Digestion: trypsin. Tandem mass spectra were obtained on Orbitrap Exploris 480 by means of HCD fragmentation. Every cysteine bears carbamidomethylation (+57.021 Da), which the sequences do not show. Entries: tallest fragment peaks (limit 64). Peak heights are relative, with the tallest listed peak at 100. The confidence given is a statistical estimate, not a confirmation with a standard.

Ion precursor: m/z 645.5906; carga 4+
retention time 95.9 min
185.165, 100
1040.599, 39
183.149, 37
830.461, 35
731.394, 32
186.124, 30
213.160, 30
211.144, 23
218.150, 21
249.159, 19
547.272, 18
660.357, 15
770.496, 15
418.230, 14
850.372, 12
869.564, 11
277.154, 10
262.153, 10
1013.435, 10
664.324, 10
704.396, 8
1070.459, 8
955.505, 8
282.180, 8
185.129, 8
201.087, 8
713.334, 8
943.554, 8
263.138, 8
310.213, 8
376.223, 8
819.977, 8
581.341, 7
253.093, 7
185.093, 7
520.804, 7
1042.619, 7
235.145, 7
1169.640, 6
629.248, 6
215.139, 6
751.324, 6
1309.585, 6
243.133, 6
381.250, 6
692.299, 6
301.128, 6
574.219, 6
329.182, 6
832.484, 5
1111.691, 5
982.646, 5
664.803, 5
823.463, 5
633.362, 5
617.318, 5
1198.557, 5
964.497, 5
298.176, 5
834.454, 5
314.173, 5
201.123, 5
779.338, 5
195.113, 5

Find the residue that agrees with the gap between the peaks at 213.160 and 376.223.
A gap of 163.063 fits tyrosine (Y), residue mass 163.063.

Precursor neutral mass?
The expression (m/z − 1.00728) × 4 evaluates to 2578.333 Da.

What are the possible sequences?
IVYLYHDSAYGKEPIVALEAEAK [very strong]

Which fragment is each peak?
ion	m/z
int PI-CO	183.149
int AL	185.129
a2	185.165
int GK	186.124
int EA	201.087
y2-NH3	201.123
int PI	211.144
b2	213.160
int LE-CO	215.139
y2	218.150
int VY-CO	235.145
int LE	243.133
int YL-CO	249.159
int HD	253.093
int VY	263.138
int YL	277.154
int YH	301.128
int PIV	310.213
int ALE	314.173
y3-H2O	329.182
b3	376.223
int PIVA	381.250
y4	418.230
y10++	520.804
y5	547.272
y22++++	617.318
y6	660.357
y7	731.394
y8	830.461
y9	943.554
y18++	964.497
y10	1040.599
y11	1169.640